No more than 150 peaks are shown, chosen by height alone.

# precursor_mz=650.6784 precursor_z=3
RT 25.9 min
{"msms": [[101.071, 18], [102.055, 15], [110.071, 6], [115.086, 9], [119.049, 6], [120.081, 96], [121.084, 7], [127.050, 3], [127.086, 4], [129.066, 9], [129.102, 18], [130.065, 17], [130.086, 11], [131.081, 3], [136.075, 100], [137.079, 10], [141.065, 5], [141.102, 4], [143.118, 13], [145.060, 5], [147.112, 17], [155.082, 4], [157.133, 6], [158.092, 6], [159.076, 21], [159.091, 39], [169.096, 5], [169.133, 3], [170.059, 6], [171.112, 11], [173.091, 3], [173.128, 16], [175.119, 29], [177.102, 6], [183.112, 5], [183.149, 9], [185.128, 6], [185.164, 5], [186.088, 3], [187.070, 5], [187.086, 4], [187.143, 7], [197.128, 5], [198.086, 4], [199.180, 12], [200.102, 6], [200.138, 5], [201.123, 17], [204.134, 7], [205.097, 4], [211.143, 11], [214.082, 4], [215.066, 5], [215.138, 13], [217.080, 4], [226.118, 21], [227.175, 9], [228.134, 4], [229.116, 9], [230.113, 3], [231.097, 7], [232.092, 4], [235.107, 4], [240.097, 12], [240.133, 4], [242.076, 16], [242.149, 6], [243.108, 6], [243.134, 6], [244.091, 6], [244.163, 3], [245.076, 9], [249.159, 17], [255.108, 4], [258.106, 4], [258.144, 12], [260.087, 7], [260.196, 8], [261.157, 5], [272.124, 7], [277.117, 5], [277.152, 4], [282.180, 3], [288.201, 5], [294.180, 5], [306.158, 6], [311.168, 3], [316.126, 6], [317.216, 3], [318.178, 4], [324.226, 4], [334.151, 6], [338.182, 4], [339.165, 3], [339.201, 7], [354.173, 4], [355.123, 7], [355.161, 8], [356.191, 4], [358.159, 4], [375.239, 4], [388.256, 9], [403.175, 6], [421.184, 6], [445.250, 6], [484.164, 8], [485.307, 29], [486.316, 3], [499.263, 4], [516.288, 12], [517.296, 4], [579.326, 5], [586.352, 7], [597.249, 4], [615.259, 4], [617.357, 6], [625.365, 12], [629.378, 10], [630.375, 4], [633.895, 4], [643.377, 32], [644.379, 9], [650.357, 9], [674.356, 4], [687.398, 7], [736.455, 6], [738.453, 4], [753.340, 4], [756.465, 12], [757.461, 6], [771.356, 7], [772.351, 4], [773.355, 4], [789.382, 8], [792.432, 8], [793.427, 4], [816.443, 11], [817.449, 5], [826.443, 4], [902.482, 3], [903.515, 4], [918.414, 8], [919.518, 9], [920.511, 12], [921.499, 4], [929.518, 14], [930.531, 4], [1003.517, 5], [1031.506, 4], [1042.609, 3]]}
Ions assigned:
m/z 147.112: y(1)+ +K
m/z 260.196: y(2)+ +L
m/z 388.256: y(3)+ +Q
m/z 485.307: y(4)+ +P
m/z 586.352: y(5)+ +T
m/z 643.377: y(6)+ +G
m/z 756.465: y(7)+ +L
m/z 919.518: y(8)+ +Y
m/z 258.106: b(2)+ +EQ
m/z 615.259: b(5)+ +DEI
m/z 771.356: b(7)+ +VG
m/z 918.414: b(8)+ +F
m/z 1031.506: b(9)+ +L
m/z 129.102: y(1)-H2O+
m/z 130.086: y(1)-NH3+
m/z 625.365: y(6)-H2O+
m/z 738.453: y(7)-H2O+
m/z 902.482: y(8)-NH3+
m/z 240.097: b(2)-H2O+
m/z 355.123: b(3)-H2O+
m/z 484.164: b(4)-H2O+
m/z 597.249: b(5)-H2O+
m/z 753.340: b(7)-H2O+
m/z 102.055: a(1)+
m/z 230.113: a(2)+
m/z 318.178: internal GFL
m/z 339.201: internal PQL
m/z 358.159: internal DEI
m/z 101.071: imm Q
m/z 120.081: imm F
m/z 136.075: imm Y
m/z 121.084: imm F M+1
m/z 137.079: imm Y M+1
m/z 644.379: y(6)+ M+1
Interpretation: EQDEIVGFLYLGTPQLK [0.99]
Mods: none; Chemical formula: C90H140N20O28; Monoisotopic mass: 1949.0146 Da; Explained intensity: 38%; Backbone bonds with an ion: 12 of 16; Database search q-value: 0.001; Neutral mass: 1949.013 Da; Residues whose order the peaks leave open: E1-Q2, D3-I5, V6-G7

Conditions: enzyme=trypsin. Peptides were fragmented with HCD and the spectra were recorded on Q Exactive HF.